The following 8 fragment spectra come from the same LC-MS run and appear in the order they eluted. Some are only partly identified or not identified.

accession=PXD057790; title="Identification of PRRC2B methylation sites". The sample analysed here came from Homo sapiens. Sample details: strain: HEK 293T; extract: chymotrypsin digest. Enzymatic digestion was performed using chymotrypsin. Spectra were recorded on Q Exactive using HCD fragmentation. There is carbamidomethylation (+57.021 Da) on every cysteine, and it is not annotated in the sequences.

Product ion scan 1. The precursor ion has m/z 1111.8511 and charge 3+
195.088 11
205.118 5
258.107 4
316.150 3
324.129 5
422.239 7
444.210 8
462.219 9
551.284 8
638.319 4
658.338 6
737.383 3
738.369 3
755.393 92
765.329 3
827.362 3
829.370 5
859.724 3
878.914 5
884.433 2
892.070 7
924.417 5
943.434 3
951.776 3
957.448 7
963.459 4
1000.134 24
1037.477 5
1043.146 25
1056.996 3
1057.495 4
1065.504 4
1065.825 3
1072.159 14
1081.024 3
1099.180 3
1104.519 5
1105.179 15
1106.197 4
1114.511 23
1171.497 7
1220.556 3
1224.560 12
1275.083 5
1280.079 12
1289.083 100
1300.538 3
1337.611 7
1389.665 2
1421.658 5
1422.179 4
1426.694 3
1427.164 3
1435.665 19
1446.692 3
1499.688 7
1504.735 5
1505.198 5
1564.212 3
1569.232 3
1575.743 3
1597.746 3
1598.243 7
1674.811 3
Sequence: HGEGSSSGKATGDETGAKVERADGYEPPVQESV with an M+2 precursor (99%)
Fragment ions: b2 at 195.088, y2 at 205.118, internal QE at 258.107, y3-H2O at 316.150, b3 at 324.129, internal PPVQ at 422.239, y4-H2O at 444.210, y4 at 462.219, internal PPVQE at 551.284, internal PPVQES at 638.319, y6 at 658.338, y7-H2O at 737.383, y7-NH3 at 738.369, y7 at 755.393, b17^2 at 765.329, b9 at 827.362, b18^2 at 829.370, b19^2 at 878.914, y8 at 884.433, b20^2 at 943.434, y18-NH3^2 at 957.448, b22^2 at 1056.996, b22^2 isotope at 1057.495, y20^2 at 1081.024, y10 at 1104.519, p-H2O^3 at 1105.179, b23^2 at 1114.511, b13 at 1171.497, b25^2 at 1224.560, b26-H2O^2 at 1280.079, b26^2 at 1289.083, b14 at 1300.538, b27^2 at 1337.611, b29-NH3^2 at 1427.164, b29^2 at 1435.665, y13 at 1446.692, b30^2 at 1499.688, y30^2 at 1504.735, b31^2 at 1564.212, y31^2 at 1569.232, y14 at 1575.743, y32^2 at 1597.746, y32^2 isotope at 1598.243, y15 at 1674.811

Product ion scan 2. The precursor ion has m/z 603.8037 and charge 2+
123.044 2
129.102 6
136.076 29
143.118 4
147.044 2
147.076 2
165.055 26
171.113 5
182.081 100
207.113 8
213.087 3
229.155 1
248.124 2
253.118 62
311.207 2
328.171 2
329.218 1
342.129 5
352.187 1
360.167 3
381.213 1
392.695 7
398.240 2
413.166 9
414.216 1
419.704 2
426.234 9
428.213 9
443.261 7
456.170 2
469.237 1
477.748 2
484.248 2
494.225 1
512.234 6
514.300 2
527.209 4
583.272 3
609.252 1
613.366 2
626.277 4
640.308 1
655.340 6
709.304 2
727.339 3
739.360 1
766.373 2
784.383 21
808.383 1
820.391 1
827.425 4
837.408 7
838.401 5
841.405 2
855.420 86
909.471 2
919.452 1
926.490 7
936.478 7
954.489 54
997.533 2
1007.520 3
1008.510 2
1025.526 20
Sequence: KSINPDEAVAY (99%)
Fragment ions: immonium Y at 136.076, internal AV-CO at 143.118, internal AV at 171.113, y1 at 182.081, internal PD at 213.087, y2 at 253.118, b3-H2O at 311.207, b6^2 at 328.171, b3 at 329.218, internal PDE at 342.129, y3 at 352.187, b7^2 at 392.695, internal PDEA at 413.166, b8-NH3^2 at 419.704, b4-NH3 at 426.234, b8^2 at 428.213, b4 at 443.261, internal NPDE at 456.170, b9-NH3^2 at 469.237, b9^2 at 477.748, internal PDEAV at 512.234, internal PDEAVA at 583.272, b6 at 655.340, b7-H2O at 766.373, b7 at 784.383, a8 at 827.425, b8-H2O at 837.408, b8-NH3 at 838.401, b8 at 855.420, a9 at 926.490, b9-H2O at 936.478, b9 at 954.489, a10 at 997.533, b10-H2O at 1007.520, b10 at 1025.526

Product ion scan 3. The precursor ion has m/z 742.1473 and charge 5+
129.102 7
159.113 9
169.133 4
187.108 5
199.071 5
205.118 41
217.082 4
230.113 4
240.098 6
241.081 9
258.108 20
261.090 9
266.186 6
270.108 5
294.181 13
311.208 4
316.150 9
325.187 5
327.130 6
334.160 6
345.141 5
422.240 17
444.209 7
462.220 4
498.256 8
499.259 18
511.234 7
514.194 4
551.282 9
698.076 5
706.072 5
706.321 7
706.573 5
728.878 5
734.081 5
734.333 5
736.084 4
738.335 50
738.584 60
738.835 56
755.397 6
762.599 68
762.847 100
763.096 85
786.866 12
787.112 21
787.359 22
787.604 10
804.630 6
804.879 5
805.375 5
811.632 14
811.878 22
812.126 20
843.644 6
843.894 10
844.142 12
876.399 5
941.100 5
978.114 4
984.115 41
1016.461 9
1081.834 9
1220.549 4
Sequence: MELHGEGSSSGKATGDETGAKVERADGYEPPVQESV with an M+2 precursor (60%)
Fragment ions: y2-H2O at 187.108, y2 at 205.118, internal ATG at 230.113, b2 at 261.090, internal PPV at 294.181, y3-H2O at 316.150, internal PVQ at 325.187, internal QES-H2O at 327.130, y3 at 334.160, internal QES at 345.141, internal PPVQ at 422.240, y4-H2O at 444.209, y4 at 462.220, b4 at 511.234, internal PPVQE at 551.282, b15-H2O^2 at 706.321, p-NH3^5 at 738.335, y7 at 755.397, b28^3 at 941.100, b29^3 at 984.115, b30^3 at 1016.461, b32^3 at 1081.834

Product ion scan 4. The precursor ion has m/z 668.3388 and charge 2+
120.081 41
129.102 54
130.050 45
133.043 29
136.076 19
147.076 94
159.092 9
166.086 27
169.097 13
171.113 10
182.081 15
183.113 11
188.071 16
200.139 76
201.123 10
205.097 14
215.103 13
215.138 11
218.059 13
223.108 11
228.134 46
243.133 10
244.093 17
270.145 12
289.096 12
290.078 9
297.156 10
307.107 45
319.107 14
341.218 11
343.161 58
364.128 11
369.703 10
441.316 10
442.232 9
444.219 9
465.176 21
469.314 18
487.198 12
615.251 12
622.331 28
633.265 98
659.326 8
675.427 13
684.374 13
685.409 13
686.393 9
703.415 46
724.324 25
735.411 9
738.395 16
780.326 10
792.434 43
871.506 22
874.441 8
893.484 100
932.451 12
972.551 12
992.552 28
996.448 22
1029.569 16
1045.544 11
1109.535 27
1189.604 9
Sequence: KLNISFPATGCQ (99%)
Fragment ions: immonium F at 120.081, y1-NH3 at 130.050, immonium C(cam) at 133.043, y1 at 147.076, internal PAT at 270.145, y2-H2O at 289.096, y2-NH3 at 290.078, y2 at 307.107, internal TGC at 319.107, internal LNI at 341.218, y3 at 364.128, a4 at 441.316, y4 at 465.176, b4 at 469.314, internal PATGC at 487.198, y6-H2O at 615.251, y6 at 633.265, b6-H2O at 685.409, b6-NH3 at 686.393, b6 at 703.415, b8 at 871.506, b9 at 972.551, b10 at 1029.569, b11 at 1189.604

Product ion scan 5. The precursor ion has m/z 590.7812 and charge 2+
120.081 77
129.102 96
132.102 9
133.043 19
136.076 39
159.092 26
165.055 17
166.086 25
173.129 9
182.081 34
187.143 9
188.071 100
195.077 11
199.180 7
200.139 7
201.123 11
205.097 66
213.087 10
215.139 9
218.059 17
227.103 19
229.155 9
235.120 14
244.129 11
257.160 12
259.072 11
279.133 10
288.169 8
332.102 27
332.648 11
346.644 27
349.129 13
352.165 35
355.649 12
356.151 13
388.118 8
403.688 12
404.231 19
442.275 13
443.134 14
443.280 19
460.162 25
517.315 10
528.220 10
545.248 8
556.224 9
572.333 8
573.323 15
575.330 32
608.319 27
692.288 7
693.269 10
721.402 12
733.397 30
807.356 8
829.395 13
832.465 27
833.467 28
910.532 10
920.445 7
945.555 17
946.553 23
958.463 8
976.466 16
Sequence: CGNQIGAKFW (99%)
Fragment ions: immonium F at 120.081, a1 at 133.043, immonium W at 159.092, y1 at 205.097, b2 at 218.059, internal GAK at 257.160, b3 at 332.102, y2 at 352.165, internal GAKF at 404.231, b4-NH3 at 443.134, b4 at 460.162, b5-NH3 at 556.224, y5 at 608.319, y6 at 721.402, b8 at 829.395, b9-H2O at 958.463, b9 at 976.466

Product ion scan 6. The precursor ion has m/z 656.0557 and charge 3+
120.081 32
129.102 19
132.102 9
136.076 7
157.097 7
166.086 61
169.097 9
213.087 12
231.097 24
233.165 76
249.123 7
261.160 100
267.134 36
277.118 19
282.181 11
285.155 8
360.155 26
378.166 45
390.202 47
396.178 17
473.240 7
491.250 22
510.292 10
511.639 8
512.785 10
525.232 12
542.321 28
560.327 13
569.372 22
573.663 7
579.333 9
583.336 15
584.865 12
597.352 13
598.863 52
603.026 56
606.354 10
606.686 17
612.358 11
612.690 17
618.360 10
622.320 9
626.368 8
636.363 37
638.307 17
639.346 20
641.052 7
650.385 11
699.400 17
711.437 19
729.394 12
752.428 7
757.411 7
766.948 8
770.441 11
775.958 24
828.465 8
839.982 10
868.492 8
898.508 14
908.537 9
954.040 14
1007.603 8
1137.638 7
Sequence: K(me3)GIIDCVVRIPKEQGVL (50%)
Fragment ions: y1 at 132.102, internal QGV at 285.155, b9^2 at 542.321, b5 at 569.372, b10^2 at 598.863, internal PKEQGV at 639.346, p-NH3^3 at 650.385, y12^2 at 699.400, b12^2 at 711.437, b6 at 729.394, y7-H2O at 752.428, b13-H2O^2 at 766.948, y7 at 770.441, b13^2 at 775.958, b7 at 828.465, b14^2 at 839.982, b15^2 at 868.492, y16^2 at 898.508

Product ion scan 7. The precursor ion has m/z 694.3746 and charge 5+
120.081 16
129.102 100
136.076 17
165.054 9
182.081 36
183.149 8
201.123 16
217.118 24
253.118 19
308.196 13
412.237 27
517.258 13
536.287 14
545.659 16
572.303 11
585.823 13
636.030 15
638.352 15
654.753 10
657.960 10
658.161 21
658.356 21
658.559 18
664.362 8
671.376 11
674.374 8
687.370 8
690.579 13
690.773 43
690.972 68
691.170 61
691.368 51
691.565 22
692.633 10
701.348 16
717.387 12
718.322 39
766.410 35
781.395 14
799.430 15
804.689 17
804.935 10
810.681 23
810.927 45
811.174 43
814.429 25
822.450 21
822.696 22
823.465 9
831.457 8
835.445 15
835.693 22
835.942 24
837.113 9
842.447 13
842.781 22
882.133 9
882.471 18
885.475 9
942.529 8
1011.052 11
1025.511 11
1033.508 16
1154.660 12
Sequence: KVTQDELKEVFEDAAEIRLVSKDGKSKGIAY with an M+1 precursor (90%)
Fragment ions: immonium F at 120.081, immonium Y at 136.076, y1 at 182.081, y2 at 253.118, y8^2 at 412.237, b9^2 at 536.287, y15^3 at 545.659, b5 at 572.303, b10^2 at 585.823, y18^3 at 636.030, y6 at 638.352, y19^3 at 674.374, p-H2O^5 at 690.579, p-NH3^5 at 690.773, p-NH3^5 isotope at 690.972, p-NH3^5 2nd isotope at 691.170, p-NH3^5 3rd isotope at 691.368, b6 at 701.348, y20^3 at 717.387, y21^3 at 766.410, b13^2 at 781.395, y22^3 at 799.430, b7 at 814.429, y8 at 823.465, y23^3 at 842.447, y23^3 isotope at 842.781, b23^3 at 882.133, b23^3 isotope at 882.471, b8 at 942.529, y19^2 at 1011.052

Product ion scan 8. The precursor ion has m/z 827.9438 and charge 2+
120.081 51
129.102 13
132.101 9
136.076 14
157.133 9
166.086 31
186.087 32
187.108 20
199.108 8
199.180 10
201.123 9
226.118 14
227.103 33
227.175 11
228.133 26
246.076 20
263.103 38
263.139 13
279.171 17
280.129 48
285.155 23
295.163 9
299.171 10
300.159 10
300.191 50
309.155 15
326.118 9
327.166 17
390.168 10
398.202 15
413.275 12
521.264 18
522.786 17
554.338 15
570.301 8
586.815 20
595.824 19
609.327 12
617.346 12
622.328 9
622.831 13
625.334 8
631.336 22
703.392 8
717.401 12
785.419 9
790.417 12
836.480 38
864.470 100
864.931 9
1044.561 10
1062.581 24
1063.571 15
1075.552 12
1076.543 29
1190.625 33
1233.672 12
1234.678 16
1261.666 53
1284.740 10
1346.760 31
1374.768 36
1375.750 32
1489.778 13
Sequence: ANVIRYFPTQALNF with an M+1 precursor (99%)
Fragment ions: immonium F at 120.081, immonium Y at 136.076, y1 at 166.086, b2 at 186.087, internal PT at 199.108, internal LN at 228.133, y2-NH3 at 263.103, y2 at 280.129, b3 at 285.155, internal ALN at 299.171, internal PTQ-H2O at 309.155, internal PTQ at 327.166, internal PTQA at 398.202, b9-H2O^2 at 522.786, b5 at 554.338, b10-H2O^2 at 586.815, b10^2 at 595.824, b11-H2O^2 at 622.328, b11-NH3^2 at 622.831, b11^2 at 631.336, b6 at 717.401, y7 at 790.417, a7 at 836.480, b7 at 864.470, b9-H2O at 1044.561, b9 at 1062.581, b10 at 1190.625, a11 at 1233.672, a11 isotope at 1234.678, b11 at 1261.666, a12 at 1346.760, b12 at 1374.768